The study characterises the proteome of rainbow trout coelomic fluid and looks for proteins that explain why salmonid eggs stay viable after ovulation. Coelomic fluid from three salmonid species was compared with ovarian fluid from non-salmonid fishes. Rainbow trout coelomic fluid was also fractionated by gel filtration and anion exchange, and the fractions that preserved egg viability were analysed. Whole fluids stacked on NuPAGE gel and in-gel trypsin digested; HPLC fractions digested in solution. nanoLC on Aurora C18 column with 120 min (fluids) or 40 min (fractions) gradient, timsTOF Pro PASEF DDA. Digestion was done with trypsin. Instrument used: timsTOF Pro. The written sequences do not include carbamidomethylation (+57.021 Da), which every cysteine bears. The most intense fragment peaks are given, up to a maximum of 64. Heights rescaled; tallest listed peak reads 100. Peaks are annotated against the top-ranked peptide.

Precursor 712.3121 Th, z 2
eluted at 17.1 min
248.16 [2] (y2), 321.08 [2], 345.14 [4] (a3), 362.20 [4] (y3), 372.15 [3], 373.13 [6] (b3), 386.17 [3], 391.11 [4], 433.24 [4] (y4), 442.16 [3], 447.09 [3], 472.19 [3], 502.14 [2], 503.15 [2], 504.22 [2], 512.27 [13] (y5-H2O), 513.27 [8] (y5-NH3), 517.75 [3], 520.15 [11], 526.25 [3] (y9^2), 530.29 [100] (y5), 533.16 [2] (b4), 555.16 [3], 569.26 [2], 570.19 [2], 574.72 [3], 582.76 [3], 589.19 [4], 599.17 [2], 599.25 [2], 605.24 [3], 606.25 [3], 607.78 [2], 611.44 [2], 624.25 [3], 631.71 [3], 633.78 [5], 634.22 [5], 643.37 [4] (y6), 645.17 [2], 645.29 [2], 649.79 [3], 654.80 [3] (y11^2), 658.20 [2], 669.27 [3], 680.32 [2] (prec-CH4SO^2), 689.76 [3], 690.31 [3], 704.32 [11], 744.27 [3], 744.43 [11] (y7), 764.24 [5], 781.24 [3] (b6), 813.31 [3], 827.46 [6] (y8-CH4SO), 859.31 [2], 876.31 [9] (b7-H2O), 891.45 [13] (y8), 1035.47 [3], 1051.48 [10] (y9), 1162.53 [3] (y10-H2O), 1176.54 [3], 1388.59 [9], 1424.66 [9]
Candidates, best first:
1. DQECM[+15.9949]TIPANTK (99%)
Formula: C56H94N16O23S2; Monoisotopic mass: 1422.6119 Da; Precursor error: -1.6 ppm; Bond coverage: 9 of 11; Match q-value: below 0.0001; Residues the ladder does not order: Q2-E3, T11-K12